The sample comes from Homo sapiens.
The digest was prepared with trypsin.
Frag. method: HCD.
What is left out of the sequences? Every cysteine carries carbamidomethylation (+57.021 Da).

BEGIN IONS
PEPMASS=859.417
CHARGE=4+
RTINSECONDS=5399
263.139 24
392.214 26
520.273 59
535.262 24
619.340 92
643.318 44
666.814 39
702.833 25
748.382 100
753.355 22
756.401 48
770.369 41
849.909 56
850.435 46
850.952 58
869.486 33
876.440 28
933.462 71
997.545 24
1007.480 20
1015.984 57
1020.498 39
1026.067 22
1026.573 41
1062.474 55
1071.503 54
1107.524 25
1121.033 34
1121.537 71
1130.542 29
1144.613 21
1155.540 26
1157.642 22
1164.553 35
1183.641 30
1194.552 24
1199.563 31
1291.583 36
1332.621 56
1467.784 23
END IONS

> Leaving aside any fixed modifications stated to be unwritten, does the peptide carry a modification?
Yes. Reportable: acetylation on the N-terminus.

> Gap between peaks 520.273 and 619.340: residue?
The difference is 99.067, which corresponds to valine (V), residue mass 99.068.

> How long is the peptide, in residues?
It contains 30 residues.

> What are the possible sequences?
(ac)-KDIENQYETQITQIEHEVSSSGQEVQSSAK
Certainty: 0.90

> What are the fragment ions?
[(392.214, "y4"), (520.273, "y5"), (619.340, "y6"), (702.833, "b11++"), (748.382, "y7"), (753.355, "b12++"), (770.369, "b6"), (876.440, "y8"), (933.462, "y9"), (1007.480, "y19-NH3++"), (1015.984, "y19++"), (1020.498, "y10"), (1062.474, "b8"), (1071.503, "b17++"), (1107.524, "y11"), (1121.033, "b18++"), (1121.537, "b18++ M+1"), (1155.540, "b19-H2O++"), (1164.553, "b19++"), (1194.552, "y12"), (1199.563, "b20-NH3++"), (1291.583, "b10")]

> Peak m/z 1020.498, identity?
The peak at m/z 1020.498 is assigned to y10, which represents the last 10 residues (SGQEVQSSAK), charge 1+.

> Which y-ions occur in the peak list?
y4, y5, y6, y7, y8, y9, y10, y11, y12 and y19.

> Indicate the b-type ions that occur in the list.
b6, b8, b10, b11, b12, b17, b18 and b19.